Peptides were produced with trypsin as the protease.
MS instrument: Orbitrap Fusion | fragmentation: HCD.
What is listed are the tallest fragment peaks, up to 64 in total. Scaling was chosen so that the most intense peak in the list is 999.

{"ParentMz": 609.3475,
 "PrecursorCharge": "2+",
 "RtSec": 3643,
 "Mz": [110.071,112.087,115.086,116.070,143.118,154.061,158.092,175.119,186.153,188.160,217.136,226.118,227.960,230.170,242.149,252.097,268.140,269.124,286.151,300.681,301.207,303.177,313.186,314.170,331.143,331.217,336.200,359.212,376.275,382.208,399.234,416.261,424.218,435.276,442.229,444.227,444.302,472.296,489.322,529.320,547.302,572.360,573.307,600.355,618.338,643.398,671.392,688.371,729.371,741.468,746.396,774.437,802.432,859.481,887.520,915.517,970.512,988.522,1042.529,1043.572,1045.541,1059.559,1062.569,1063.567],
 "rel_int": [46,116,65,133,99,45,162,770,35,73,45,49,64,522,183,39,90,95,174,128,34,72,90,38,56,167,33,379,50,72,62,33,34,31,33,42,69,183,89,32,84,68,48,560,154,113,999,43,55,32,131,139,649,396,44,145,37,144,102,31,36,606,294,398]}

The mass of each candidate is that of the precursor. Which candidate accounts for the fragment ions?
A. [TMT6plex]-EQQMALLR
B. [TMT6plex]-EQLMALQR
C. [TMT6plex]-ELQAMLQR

Option C: [TMT6plex]-ELQAMLQR. Matched b and y ions stand at 4 for A, 10 for B and 14 for C.

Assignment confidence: 0.99
Interpreted peaks: 175.12 y_1, 303.18 y_2, 416.26 y_3, 547.30 y_4, 618.34 y_5, 746.40 y_6, 859.48 y_7, 359.21 b_1, 472.30 b_2, 600.36 b_3, 671.39 b_4, 802.43 b_5, 915.52 b_6, 1043.57 b_7, 158.09 y_1-NH3, 286.15 y_2-NH3, 399.23 y_3-NH3, 729.37 y_6-NH3, 331.22 a_1, 444.30 a_2, 572.36 a_3, 643.40 a_4, 774.44 a_5, 887.52 a_6, 242.15 int LQ, 313.19 int LQA, 331.14 int QAM, 444.23 int LQAM, 112.09 R-NH3 immonium, 230.17 intact tag